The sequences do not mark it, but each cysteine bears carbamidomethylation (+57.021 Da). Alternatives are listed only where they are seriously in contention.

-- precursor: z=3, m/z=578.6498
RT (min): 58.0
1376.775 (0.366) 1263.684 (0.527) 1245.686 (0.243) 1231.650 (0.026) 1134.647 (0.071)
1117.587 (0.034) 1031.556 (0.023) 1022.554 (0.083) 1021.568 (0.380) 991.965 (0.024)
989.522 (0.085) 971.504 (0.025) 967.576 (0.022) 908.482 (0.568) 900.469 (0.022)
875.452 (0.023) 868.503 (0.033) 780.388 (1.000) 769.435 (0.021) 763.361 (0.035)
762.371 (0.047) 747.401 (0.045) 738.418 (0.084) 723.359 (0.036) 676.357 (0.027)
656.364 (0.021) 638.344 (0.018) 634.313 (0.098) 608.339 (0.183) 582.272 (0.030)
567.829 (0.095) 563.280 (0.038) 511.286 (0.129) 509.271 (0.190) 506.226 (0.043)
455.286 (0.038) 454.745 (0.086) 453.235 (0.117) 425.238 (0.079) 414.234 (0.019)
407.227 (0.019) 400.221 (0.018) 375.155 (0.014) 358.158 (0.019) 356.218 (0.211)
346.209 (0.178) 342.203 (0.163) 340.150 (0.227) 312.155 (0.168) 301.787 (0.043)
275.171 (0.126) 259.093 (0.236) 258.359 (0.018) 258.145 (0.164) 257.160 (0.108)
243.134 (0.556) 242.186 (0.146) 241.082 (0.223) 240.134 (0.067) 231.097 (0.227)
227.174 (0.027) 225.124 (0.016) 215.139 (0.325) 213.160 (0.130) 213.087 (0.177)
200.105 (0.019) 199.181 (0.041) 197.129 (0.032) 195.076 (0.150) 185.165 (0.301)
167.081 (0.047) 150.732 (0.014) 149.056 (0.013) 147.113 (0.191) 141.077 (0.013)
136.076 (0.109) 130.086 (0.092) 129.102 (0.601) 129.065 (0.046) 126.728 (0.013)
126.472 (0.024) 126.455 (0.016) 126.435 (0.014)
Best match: EEVIEILKGDVYAQK
Estimated confidence: 99%
Mods: none; Mass error: +1.6 ppm; Intensity explained: 83%; Bonds covered: 13 of 14; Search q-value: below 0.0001; Taxon: Sordaria macrospora; Measured neutral mass: 1732.928 Da; Stretches of unproven order: none
Assigned peaks:
mz,ion
129.102,y1-H2O
130.086,y1-NH3
136.076,immonium Y
147.113,y1
185.165,int VI-CO
199.181,int IL-CO
200.105,int AQ
213.160,int VI
215.139,int IE-CO
225.124,int IE-H2O
227.174,int IL
231.097,a2
241.082,b2-H2O
242.186,int LK
243.134,int IE
257.160,y2-H2O
258.145,y2-NH3
259.093,b2
275.171,y2
340.150,b3-H2O
342.203,int EVI
346.209,y3
356.218,int IEI
358.158,b3
400.221,int KGDV
414.234,int LKGD
453.235,b4-H2O
454.745,y8++
455.286,int VIEI
509.271,y4
511.286,y9++
567.829,y10++
582.272,b5-H2O
608.339,y5
723.359,y6
762.371,y7-H2O
763.361,y7-NH3
780.388,y7
908.482,y8
1021.568,y9
1134.647,y10
1245.686,y11-H2O
1263.684,y11
1376.775,y12

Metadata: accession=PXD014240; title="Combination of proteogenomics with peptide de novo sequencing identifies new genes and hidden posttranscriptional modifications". Sampled organism(s): Sordaria macrospora. Conditions of this sample: strain: R19027 (wild type); genotype: wild type; genome: PRJNA391581; material: mycelium; time: 7 days; medium: BMM liquid medium; method: trypsin digestion, pH 8. Digest: trypsin.